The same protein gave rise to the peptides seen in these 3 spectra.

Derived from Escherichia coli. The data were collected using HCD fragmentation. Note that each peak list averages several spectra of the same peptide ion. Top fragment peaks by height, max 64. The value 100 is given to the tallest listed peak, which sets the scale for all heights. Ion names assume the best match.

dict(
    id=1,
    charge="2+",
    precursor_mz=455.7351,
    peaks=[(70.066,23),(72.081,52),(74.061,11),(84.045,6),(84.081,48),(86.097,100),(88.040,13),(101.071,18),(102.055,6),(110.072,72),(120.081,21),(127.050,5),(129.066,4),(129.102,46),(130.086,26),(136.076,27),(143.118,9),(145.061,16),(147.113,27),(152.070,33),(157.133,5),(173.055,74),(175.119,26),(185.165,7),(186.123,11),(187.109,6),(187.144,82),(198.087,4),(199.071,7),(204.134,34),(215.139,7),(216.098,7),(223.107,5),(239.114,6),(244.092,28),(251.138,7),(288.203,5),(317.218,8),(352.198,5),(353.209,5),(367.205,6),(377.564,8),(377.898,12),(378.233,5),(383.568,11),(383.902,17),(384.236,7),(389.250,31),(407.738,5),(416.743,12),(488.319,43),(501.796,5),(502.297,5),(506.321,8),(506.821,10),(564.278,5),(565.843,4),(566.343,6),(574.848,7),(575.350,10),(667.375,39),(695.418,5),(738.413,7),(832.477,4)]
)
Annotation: {"72.081": "V immonium", "74.061": "T immonium", "86.097": "L/I immonium", "88.040": "a(1)", "136.076": "Y immonium", "145.061": "a(2)", "173.055": "b(2)", "175.119": "y(1)", "216.098": "a(3)", "244.092": "b(3)", "288.203": "y(2)", "389.250": "y(3)", "488.319": "y(4)", "667.375": "y(5)", "738.413": "y(6)"}
Proposed sequence: DGAY[Oxidation]VTLR - 99%

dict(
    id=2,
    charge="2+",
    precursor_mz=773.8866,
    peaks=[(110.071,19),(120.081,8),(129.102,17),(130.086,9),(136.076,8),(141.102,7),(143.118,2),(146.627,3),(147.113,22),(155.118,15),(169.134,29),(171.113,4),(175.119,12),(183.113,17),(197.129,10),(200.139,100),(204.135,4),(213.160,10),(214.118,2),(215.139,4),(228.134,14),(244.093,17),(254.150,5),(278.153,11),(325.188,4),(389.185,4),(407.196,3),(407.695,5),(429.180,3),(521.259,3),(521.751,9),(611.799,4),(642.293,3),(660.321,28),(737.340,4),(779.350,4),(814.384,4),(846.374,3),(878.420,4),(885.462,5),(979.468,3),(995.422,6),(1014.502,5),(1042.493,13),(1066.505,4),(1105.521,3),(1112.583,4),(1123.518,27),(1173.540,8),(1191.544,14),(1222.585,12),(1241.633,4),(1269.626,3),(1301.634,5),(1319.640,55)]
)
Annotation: {"110.071": "H immonium", "129.102": "y(1)-H2O", "130.086": "y(1)-NH3", "147.113": "y(1)", "169.134": "internal PV-CO", "197.129": "internal PV", "200.139": "a(2)", "214.118": "internal NV", "228.134": "b(2)", "254.150": "internal PVG", "278.153": "y(2)", "325.188": "b(3)", "429.180": "y(3)", "611.799": "y(11)(2+)", "642.293": "y(5)", "660.321": "y(12)(2+)", "779.350": "y(6)", "878.420": "y(7)", "979.468": "y(8)", "1066.505": "y(9)", "1105.521": "y(10)-H2O", "1123.518": "y(10)", "1222.585": "y(11)", "1241.633": "a(12)", "1269.626": "b(12)", "1301.634": "y(12)-H2O", "1319.640": "y(12)"}
Proposed sequence: NIPVGSTVHNVEMK + a sodium ion in place of a proton (+21.982 Da) (site open) - 99%

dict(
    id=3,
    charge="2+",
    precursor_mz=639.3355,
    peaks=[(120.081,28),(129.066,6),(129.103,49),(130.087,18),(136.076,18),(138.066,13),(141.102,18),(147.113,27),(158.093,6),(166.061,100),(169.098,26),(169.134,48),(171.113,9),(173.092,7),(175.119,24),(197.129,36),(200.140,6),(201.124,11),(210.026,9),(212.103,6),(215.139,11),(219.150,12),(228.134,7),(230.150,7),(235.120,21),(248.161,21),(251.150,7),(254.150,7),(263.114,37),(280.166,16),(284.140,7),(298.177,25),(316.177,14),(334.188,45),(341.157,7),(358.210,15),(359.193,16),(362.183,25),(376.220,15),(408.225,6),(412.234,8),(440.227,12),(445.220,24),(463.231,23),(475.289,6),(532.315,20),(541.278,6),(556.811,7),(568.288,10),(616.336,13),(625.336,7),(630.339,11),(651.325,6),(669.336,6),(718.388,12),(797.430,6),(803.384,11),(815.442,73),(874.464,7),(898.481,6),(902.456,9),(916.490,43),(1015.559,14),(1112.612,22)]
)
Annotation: {"129.103": "y(1)-H2O", "130.087": "y(1)-NH3", "138.066": "a(1)", "147.113": "y(1)", "166.061": "b(1)", "169.134": "internal PV-CO", "197.129": "internal PV", "200.140": "internal VQ-CO", "201.124": "internal VT", "228.134": "internal VQ", "230.150": "y(2)-H2O", "235.120": "a(2)", "248.161": "y(2)", "263.114": "b(2)", "280.166": "internal PVT-H2O", "284.140": "internal PW", "298.177": "internal PVT", "334.188": "a(3)", "341.157": "internal PWG", "358.210": "y(3)-H2O", "359.193": "y(3)-NH3", "362.183": "b(3)", "376.220": "y(3)", "408.225": "y(7)(2+)", "440.227": "internal PWGV", "445.220": "b(4)-H2O", "463.231": "b(4)", "475.289": "y(4)", "532.315": "y(5)", "556.811": "y(10)(2+)", "568.288": "internal PWGVQ", "669.336": "internal PWGVQT", "718.388": "y(6)", "797.430": "y(7)-H2O", "803.384": "b(7)", "815.442": "y(7)", "874.464": "a(8)", "898.481": "y(8)-H2O", "902.456": "b(8)", "916.490": "y(8)", "1015.559": "y(9)", "1112.612": "y(10)"}
Proposed sequence: [Formyl]-HPVTPWGVQTK - 99%

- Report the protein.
  Large ribosomal subunit protein uL2 (rplB, P60422).

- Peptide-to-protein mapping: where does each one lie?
  NIPVGSTVHNVEMK (134-147), DGAYVTLR (168-175), HPVTPWGVQTK (243-253).

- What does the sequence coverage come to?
  33 out of 273 residues (12%).